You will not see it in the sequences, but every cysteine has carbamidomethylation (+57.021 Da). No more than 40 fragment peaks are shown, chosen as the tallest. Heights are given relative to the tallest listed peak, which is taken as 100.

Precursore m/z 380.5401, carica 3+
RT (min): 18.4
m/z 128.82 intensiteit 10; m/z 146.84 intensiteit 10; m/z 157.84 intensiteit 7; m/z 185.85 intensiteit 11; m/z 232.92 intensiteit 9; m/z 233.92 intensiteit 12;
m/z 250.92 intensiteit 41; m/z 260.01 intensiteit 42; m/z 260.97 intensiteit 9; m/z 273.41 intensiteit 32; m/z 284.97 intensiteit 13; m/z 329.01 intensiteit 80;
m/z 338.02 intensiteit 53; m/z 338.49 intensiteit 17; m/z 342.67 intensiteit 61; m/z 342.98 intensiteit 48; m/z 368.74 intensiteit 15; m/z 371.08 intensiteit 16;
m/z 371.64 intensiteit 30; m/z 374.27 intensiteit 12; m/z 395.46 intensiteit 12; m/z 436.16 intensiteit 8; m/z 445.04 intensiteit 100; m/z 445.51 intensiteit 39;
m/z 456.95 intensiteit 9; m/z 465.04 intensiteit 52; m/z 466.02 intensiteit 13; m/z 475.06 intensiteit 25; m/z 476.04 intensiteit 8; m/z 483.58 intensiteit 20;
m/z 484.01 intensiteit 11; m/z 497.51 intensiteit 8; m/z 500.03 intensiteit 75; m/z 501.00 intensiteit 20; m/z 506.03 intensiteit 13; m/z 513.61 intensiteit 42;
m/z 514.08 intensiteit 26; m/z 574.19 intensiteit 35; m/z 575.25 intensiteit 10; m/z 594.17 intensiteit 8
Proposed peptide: LHVDEGDKVK
Posterior probability: 0.99
Modified residues: none
Formula: C49H82N14O17
Precursor mass error: +0.2 ppm
Intensity explained: 26%
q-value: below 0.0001
Observed mass: 1138.598 Da
Order not shown by the fragments: V3-D4, G6-D7, K8-V9
Fragment ions: y6^2+ at 338.02, y9^3+ at 342.98, y3 at 374.27, y8-H2O^2+ at 436.16, y8^2+ at 445.04, b9^2+ at 497.51, y9^2+ at 513.61, b5 at 594.17

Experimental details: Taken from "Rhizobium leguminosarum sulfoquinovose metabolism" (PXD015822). This one is from Rhizobium cf. leguminosarum. The sample: material: whole cell lysate; treatment: sulfoquinovose. The enzyme used for digestion was trypsin. Instrument used: LTQ Orbitrap Elite. Fragmentation used: CID. The fragment scans are low resolution (about ±0.5 m/z).